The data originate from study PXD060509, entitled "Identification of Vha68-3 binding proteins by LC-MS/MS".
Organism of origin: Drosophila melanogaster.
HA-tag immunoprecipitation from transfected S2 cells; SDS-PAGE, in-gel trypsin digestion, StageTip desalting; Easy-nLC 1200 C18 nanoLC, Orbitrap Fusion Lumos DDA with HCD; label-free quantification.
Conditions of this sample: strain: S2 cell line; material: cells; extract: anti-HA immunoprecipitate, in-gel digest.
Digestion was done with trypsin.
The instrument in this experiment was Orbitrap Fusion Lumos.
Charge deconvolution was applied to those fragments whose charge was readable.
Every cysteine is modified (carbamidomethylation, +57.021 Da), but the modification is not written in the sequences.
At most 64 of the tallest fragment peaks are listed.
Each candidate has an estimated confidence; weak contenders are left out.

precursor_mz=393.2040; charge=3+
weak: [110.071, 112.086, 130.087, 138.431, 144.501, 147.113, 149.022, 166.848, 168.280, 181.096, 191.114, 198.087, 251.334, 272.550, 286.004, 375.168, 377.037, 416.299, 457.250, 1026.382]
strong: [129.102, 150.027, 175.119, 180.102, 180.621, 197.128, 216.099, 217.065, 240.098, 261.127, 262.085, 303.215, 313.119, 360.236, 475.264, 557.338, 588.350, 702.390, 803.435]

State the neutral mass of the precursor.
In daltons, 1176.590, from (m/z − 1.00728) × 3.

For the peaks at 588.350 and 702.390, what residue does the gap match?
For a gap of 114.040, the match is asparagine (N), with residue mass 114.043.

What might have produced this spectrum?
IM(+15.99)NTNIDGKR, 0.99

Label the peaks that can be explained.
112.09 R-NH3 immonium | 175.12 y1 | 180.62 y3 2+ | 197.13 b2-CH4SO | 198.09 internal NT-H2O | 216.10 internal NT | 261.13 b2 | 262.09 internal M(+15.99)N | 303.22 y2 | 360.24 y3 | 375.17 b3 | 457.25 y4-H2O | 475.26 y4 | 588.35 y5 | 702.39 y6 | 803.44 y7

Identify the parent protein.
Small ribosomal subunit protein uS13 (RpS18, P41094), residues 15 to 24; number of other genes with the same peptide: 1.

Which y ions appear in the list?
y1, y2, y3, y4, y5, y6 and y7.

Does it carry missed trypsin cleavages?
1, on the C-terminal side of K9.